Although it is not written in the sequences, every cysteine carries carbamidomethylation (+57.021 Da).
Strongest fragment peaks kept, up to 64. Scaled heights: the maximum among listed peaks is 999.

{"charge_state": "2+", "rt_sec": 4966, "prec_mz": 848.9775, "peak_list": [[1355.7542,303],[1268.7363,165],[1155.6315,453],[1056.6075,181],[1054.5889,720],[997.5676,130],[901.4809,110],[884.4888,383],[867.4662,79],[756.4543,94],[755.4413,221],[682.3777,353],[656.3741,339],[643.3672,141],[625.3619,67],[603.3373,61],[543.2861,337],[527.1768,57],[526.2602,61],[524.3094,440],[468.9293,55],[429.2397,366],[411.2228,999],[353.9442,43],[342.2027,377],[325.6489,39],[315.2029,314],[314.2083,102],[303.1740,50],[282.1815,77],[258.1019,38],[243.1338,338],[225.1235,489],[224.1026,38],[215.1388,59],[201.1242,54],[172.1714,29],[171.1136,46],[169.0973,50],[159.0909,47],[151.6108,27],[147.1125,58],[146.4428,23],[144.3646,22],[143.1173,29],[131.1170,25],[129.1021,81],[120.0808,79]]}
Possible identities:
1. [+42.0106]-SIVSLTGIEVLNNPAK [99%]
Mods: acetylation on the N-terminus
Elemental formula: C75H129N19O25
Monoisotopic mass: 1695.9407 Da
Matched intensity: 85%
Protein match: Histone chaperone ASF1 (ASF1, Q59MV1)
Location: 2-17
Residues whose order the peaks leave open: S1-I2, P14-A15
Explained peaks:
  129.1021 y1-H2O
  143.1173 int. GI-CO
  147.1125 y1
  169.0973 int. PA
  171.1136 int. GI
  201.1242 y2-NH3
  215.1388 a2
  225.1235 b2-H2O
  243.1338 b2
  314.2083 a3
  315.2029 y3
  342.2027 b3
  411.2228 b4-H2O
  429.2397 b4
  524.3094 b5-H2O
  526.2602 y5-NH3
  543.2861 y5
  625.3619 b6-H2O
  643.3672 b6
  656.3741 y6
  682.3777 b7-H2O
  755.4413 y7
  867.4662 y8-NH3
  884.4888 y8
  997.5676 y9
  1054.5889 y10
  1155.6315 y11
  1355.7542 y13

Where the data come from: The sample derives from Candida albicans. Experimental condition: strain: T0; genotype: wild type; material: cells; medium: YPD; time: exponential phase (OD 1.0-1.5). Proteins were cut into peptides with trypsin. The mass spectrometer was Q Exactive.